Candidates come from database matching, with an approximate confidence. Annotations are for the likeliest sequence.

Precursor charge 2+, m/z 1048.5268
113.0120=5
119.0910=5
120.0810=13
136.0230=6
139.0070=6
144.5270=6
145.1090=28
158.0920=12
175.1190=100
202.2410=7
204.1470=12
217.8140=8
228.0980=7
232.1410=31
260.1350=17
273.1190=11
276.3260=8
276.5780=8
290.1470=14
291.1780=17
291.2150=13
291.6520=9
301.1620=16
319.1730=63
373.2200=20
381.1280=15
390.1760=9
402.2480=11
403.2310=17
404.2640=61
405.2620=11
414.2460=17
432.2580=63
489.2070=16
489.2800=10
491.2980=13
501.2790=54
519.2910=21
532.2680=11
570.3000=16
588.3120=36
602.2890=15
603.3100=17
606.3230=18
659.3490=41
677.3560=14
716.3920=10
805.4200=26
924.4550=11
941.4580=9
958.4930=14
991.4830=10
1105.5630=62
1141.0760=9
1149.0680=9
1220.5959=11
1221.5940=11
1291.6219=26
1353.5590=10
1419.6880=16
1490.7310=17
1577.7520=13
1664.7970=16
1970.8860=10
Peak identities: [(120.0810, "imm F"), (145.1090, "whole tag"), (158.0920, "y1-NH3+"), (175.1190, "y1+"), (204.1470, "a1+"), (232.1410, "b1+"), (273.1190, "y2-NH3+"), (290.1470, "y2+"), (291.1780, "a2+"), (301.1620, "b2-H2O+"), (319.1730, "b2+"), (390.1760, "int FNQ"), (403.2310, "y3+"), (404.2640, "a3+"), (414.2460, "b3-H2O+"), (432.2580, "b3+"), (491.2980, "a4+"), (501.2790, "b4-H2O+"), (519.2910, "b4+"), (532.2680, "y4+"), (588.3120, "b5-H2O+"), (602.2890, "y10-NH3++"), (603.3100, "y5+"), (606.3230, "b5+"), (659.3490, "b6-H2O+"), (677.3560, "b6+"), (716.3920, "y6+"), (805.4200, "b7+"), (924.4550, "y17-NH3++"), (941.4580, "y8-NH3+"), (958.4930, "y8+"), (991.4830, "b9+"), (1105.5630, "y9+"), (1220.5959, "y10+"), (1221.5940, "y10+ isotope"), (1291.6219, "y11+"), (1419.6880, "y12+"), (1490.7310, "y13+"), (1577.7520, "y14+"), (1664.7970, "y15+")]
Match: [+144.1021]-SSLSSAQADFNQLAELDR (confidence 99%)
PTMs: an iTRAQ 4-plex tag on the N-terminus
Molecular formula: C85[13C]3H142N25[15N]O33
Theoretical neutral mass: 2095.0304 Da
Intensity explained: 80%
Source protein: Spectrin alpha chain, non-erythrocytic 1 (Sptan1, P16546)
Observed mass: 2095.039 Da
Order taken from the database: N11-Q12

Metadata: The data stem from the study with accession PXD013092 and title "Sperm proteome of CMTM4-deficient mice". The sample material stems from Mus musculus. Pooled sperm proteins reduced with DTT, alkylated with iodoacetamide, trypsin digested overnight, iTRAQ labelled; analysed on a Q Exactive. The sample: material: sperm; itraq mix: Cmtm4 knockout and wild type. Digestion enzyme: trypsin. Spectra were acquired on Q Exactive.